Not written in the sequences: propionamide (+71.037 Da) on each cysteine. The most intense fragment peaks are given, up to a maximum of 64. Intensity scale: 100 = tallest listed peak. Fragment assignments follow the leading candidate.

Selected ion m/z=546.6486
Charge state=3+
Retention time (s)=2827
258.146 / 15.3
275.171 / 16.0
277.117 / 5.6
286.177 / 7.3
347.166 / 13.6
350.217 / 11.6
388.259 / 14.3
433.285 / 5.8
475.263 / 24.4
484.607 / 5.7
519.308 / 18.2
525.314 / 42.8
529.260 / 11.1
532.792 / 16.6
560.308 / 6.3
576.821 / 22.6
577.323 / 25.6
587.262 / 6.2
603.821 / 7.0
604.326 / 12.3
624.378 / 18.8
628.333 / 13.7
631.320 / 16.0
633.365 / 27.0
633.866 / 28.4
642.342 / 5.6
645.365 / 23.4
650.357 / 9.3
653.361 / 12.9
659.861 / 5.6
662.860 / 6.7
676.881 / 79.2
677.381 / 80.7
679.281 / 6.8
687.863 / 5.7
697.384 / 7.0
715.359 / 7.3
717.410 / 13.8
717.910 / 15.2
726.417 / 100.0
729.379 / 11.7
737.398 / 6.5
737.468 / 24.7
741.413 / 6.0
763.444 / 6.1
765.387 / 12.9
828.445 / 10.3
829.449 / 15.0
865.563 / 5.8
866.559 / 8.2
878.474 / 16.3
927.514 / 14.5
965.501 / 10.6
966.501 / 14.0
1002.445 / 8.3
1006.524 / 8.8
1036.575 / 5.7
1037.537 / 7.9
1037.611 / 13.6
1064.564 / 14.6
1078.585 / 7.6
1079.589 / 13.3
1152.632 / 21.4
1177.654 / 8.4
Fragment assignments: y2-NH3 258.146, y2 275.171, b3 286.177, int LVH 350.217, y3 388.259, y7(2+) 433.285, y9(2+) 519.308, y4 525.314, y10(2+) 576.821, y10(2+) 13C 577.323, y5 624.378, y11(2+) 633.365, y11(2+) 13C 633.866, y12(2+) 676.881, y12(2+) 13C 677.381, y13-H2O(2+) 717.410, y13-NH3(2+) 717.910, y13(2+) 726.417, b14-H2O(2+) 737.398, y6 737.468, y7 865.563, y9 1037.611, y10 1152.632
Peptide call: SVVSLDGDKLVHIQK - confident
Mods: none; Elemental formula: C72H124N20O23; Monoisotopic mass: 1636.9148 Da; Precursor error: +5.6 ppm; Intensity explained: 59%; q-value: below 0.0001; Protein's organism: Homo sapiens; Neutral mass: 1636.924 Da; Order taken from the database: S1-V2, G7-D8, Q14-K15
Likely also present: QEFEVMEDHAGTYGLGDRK (4+, m/z 546.26): y4 475.263, y6 645.365, y9 966.501, y10 1037.537

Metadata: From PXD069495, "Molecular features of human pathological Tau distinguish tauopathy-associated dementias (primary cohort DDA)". Sample organism: Homo sapiens. Conditions of this sample: material: cerebral cortex; clinical group: chronic traumatic encephalopathy; extract: sarkosyl-insoluble fraction. Digest: trypsin. The measurements were made on timsTOF Pro.